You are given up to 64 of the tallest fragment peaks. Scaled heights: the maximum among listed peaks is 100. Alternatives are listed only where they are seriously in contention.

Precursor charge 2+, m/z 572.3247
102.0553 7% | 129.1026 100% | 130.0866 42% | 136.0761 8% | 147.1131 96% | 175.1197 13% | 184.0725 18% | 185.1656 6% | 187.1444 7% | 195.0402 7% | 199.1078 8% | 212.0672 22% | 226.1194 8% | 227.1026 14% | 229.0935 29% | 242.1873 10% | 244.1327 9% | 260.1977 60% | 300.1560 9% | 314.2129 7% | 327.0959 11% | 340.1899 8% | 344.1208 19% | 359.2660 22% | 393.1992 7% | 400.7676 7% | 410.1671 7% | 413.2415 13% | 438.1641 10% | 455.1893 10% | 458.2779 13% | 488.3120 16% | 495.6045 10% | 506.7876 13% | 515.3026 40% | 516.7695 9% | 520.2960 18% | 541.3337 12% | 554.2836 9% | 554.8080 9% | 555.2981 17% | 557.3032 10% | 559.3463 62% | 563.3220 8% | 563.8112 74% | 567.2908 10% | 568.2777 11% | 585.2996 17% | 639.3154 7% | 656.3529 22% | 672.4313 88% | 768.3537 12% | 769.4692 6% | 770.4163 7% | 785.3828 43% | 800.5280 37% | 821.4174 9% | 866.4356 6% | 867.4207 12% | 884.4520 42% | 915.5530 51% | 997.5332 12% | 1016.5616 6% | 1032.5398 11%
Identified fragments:
* 147.1131 = y1
* 260.1977 = y2
* 359.2660 = y3
* 488.3120 = y4
* 559.3463 = y5
* 672.4313 = y6
* 800.5280 = y7
* 400.7676 = y7 2+
* 915.5530 = y8
* 458.2779 = y8 2+
* 515.3026 = y9 2+
* 229.0935 = b2
* 344.1208 = b3
* 585.2996 = b5
* 785.3828 = b7
* 884.4520 = b8
* 997.5332 = b9
* 129.1026 = y1-H2O
* 130.0866 = y1-NH3
* 242.1873 = y2-H2O
* 541.3337 = y5-H2O
* 506.7876 = y9-NH3 2+
* 212.0672 = b2-NH3
* 327.0959 = b3-NH3
* 455.1893 = b4-NH3
* 567.2908 = b5-H2O
* 568.2777 = b5-NH3
* 639.3154 = b6-NH3
* 768.3537 = b7-NH3
* 866.4356 = b8-H2O
* 867.4207 = b8-NH3
* 557.3032 = a5
* 563.3220 = p-H2O 2+
* 563.8112 = p-NH3 2+
* 300.1560 = int AEV
* 413.2415 = int LAEV
* 102.0553 = immonium E
Call: NNDKLAEVLK
P(correct): 99%
Mods: none
Elemental formula: C49H86N14O17
Intensity explained: 80%
Taxon: Methanococcus maripaludis

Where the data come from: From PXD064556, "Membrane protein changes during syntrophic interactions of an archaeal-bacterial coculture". Species in the dataset: Nitratidesulfovibrio vulgaris str. Hildenborough and Methanococcus maripaludis S2. Experimental condition: treatment: monoculture; material: whole cells; medium: CCMA medium, anaerobic, 37 °C; time: stationary phase. Peptides were produced with trypsin as the protease. MS2 spectra: HCD, acquired on Orbitrap Exploris 480.